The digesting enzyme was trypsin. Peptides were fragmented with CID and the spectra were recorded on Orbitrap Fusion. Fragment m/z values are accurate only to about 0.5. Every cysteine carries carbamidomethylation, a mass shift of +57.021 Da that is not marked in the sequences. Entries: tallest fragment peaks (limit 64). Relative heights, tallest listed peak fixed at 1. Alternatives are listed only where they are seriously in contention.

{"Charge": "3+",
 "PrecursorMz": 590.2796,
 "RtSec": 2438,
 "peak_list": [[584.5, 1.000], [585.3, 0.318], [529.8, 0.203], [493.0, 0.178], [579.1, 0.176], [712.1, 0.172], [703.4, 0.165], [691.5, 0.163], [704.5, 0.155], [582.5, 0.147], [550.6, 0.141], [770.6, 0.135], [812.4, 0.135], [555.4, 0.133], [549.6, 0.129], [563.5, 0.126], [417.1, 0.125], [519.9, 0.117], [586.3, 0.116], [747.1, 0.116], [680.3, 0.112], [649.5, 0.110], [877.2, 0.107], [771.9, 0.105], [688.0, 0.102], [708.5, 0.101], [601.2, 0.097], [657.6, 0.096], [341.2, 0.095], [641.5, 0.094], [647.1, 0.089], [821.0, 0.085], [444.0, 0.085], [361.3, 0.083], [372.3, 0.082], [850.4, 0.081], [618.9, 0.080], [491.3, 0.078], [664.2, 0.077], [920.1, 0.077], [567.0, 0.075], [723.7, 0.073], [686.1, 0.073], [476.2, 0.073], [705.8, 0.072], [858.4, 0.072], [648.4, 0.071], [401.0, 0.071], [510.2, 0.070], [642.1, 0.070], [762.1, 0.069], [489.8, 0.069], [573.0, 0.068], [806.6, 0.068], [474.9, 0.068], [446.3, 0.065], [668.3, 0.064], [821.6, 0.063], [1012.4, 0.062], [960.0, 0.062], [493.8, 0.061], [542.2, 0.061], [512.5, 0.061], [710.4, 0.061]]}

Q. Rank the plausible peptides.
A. {"QTELQDKSEFSDVDK": "99%"}

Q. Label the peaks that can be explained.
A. 341.2 -> b3-H2O, 361.3 -> y3, 476.2 -> y4, 584.5 -> prec-H2O 3+, 649.5 -> y11 2+, 705.8 -> y12 2+, 710.4 -> y6, 770.6 -> y13 2+, 821.0 -> y14 2+

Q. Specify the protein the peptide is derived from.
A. Centriole and centriolar satellite protein OFD1 (OFD1, O75665), residues 801 to 815.